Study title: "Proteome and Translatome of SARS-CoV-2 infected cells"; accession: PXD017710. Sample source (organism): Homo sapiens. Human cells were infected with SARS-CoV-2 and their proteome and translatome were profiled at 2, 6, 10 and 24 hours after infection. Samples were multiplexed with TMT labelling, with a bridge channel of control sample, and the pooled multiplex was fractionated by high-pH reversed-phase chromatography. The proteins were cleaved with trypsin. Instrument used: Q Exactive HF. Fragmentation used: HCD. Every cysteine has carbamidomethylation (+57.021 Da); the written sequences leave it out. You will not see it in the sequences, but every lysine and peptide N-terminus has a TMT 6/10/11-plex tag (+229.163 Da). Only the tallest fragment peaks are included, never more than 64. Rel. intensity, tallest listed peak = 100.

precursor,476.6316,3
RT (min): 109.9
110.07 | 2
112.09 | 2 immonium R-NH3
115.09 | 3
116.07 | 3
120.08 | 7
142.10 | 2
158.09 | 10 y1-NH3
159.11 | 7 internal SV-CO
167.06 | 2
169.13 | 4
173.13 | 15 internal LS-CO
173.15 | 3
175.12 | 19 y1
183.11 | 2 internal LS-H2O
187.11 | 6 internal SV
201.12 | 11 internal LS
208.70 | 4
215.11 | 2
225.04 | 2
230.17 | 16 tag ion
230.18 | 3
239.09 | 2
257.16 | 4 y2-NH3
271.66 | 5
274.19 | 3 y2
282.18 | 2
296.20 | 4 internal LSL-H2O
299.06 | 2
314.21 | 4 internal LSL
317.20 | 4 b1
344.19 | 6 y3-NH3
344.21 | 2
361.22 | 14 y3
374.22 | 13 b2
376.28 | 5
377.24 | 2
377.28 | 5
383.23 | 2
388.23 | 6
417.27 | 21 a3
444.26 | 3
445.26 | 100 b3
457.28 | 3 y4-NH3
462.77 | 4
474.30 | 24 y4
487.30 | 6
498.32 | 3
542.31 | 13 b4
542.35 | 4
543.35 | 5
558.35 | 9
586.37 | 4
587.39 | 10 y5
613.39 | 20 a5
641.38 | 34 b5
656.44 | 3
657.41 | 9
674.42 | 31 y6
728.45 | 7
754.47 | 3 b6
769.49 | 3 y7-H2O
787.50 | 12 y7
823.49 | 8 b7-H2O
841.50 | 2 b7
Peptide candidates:
  SGAPVLSLLSVR (very high, 99%)
Chemical formula: C61[13C]4H115N16[15N]O18
Calculated mass: 1426.8711 Da
Explained intensity: 77%
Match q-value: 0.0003
Protein match: Proteasomal ATPase-associated factor 1 (PAAF1, Q9BRP4)
Measured neutral mass: 1426.873 Da
Residues the ladder does not order: none